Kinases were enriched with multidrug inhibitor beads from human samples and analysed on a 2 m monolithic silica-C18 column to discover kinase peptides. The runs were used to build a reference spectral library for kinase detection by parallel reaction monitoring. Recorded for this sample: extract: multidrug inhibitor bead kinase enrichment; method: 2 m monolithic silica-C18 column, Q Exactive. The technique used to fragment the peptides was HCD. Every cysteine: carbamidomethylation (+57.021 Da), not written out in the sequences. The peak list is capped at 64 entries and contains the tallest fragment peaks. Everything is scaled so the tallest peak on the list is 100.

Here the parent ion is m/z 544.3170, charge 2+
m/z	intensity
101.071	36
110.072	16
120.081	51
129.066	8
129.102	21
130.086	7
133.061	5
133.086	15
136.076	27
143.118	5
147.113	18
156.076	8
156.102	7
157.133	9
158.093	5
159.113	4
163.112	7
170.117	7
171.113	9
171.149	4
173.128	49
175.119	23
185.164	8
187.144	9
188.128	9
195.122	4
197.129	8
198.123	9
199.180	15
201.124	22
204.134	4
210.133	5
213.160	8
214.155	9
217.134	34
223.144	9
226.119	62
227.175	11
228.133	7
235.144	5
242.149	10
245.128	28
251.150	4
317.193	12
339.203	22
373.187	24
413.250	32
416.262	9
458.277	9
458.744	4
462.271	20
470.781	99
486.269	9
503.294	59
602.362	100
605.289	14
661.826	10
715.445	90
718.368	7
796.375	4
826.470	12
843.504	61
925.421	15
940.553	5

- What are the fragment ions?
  {"y1": 175.119, "y3": 317.193, "y4": 416.262, "y5": 503.294, "y6": 602.362, "y7": 715.445, "y8": 843.504, "y9": 940.553, "y9^2": 470.781, "b2": 245.128, "b3": 373.187, "b4": 486.269, "y1-NH3": 158.093, "y8-NH3": 826.470, "y8-H2O^2": 413.250, "y9-NH3^2": 462.271, "a2": 217.134, "a4": 458.277, "internal VA-CO": 143.118, "internal VA": 171.113, "internal IV-CO": 185.164, "internal PQ-CO": 198.123, "internal IV": 213.160, "internal QI-CO": 214.155, "internal PQ": 226.119, "internal QI": 242.149, "internal PQI": 339.203, "imm. Q": 101.071, "imm. F": 120.081}

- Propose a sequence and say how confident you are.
  FPQIVSVAAR, near certain, 99%